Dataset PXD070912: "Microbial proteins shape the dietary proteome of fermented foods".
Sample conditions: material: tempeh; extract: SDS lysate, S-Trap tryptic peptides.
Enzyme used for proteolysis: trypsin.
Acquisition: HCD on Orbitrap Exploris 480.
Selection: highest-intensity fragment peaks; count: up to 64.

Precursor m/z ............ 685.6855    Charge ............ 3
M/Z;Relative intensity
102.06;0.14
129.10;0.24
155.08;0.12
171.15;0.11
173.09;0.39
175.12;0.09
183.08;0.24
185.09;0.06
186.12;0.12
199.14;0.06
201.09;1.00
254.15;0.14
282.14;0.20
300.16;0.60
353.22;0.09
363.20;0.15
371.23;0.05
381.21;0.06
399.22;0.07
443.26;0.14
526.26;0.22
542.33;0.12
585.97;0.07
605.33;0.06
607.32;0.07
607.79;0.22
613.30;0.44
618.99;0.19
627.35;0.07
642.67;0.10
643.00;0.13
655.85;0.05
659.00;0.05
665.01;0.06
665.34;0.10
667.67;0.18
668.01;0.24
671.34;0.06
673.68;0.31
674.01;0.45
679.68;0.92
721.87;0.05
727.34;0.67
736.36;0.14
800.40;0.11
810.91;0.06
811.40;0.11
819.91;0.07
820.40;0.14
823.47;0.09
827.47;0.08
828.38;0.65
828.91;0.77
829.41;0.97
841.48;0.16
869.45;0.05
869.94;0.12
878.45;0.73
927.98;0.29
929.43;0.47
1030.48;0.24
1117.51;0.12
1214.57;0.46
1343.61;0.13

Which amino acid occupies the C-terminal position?
Arginine (R).

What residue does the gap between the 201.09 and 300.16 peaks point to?
Difference 99.07, in line with valine (V) (residue mass 99.07).

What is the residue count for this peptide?
19 amino acid residues.

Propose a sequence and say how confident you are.
EAVVGKKEPSTTTNSYSTR
P(correct): 0.99

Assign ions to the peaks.
y1 at 175.12, y3 at 363.20, y4 at 526.26, y5 at 613.30, y6 at 727.34, y7 at 828.38, y8 at 929.43, y9 at 1030.48, y10 at 1117.51, y11 at 1214.57, y11 2+ at 607.79, y12 at 1343.61, y13 2+ at 736.36, y14 2+ at 800.40, y15 2+ at 828.91, y16 2+ at 878.45, y16 3+ at 585.97, y17 2+ at 927.98, y17 3+ at 618.99, y18 3+ at 642.67, b2 at 201.09, b3 at 300.16, b4 at 399.22, b8 at 841.48, b14 2+ at 721.87, y15-H2O 2+ at 819.91, y15-NH3 2+ at 820.40, y16-H2O 2+ at 869.45, y16-NH3 2+ at 869.94, b2-H2O at 183.08, b3-H2O at 282.14, b4-H2O at 381.21, b8-H2O at 823.47, b12-H2O 2+ at 605.33, b13-H2O 2+ at 655.85, a1 at 102.06, a2 at 173.09, a4 at 371.23, parent-H2O 3+ at 679.68, internal VV-CO at 171.15, internal PS at 185.09, internal GK at 186.12, internal VV at 199.14, internal GKKE at 443.26, y18 3+ M+1 at 643.00, y15 2+ M+1 at 829.41